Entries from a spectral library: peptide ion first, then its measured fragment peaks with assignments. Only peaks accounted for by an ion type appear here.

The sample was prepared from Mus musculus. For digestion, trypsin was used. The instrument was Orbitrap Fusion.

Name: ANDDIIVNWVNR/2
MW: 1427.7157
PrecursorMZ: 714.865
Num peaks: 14
169.059 15 b2-NH3
175.118 13 y1
186.086 18 b2
289.163 14 y2
301.112 18 b3
399.115 18 b4-NH3
416.140 30 b4
574.313 12 y4
688.353 50 y5
787.420 77 y6
900.502 100 y7
1013.589 21 y8
1128.616 19 y9
1243.648 19 y10
Confidence: 99%

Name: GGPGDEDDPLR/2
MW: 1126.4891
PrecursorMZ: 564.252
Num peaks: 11
155.081 15 int GP
175.118 27 y1
270.107 15 int PGD
385.255 84 y3
500.279 16 y4
507.230 100 y9^2
615.308 20 y5
629.207 11 int PGDEDD
744.348 23 y6
859.381 19 y7
916.396 58 y8
Confidence: 99%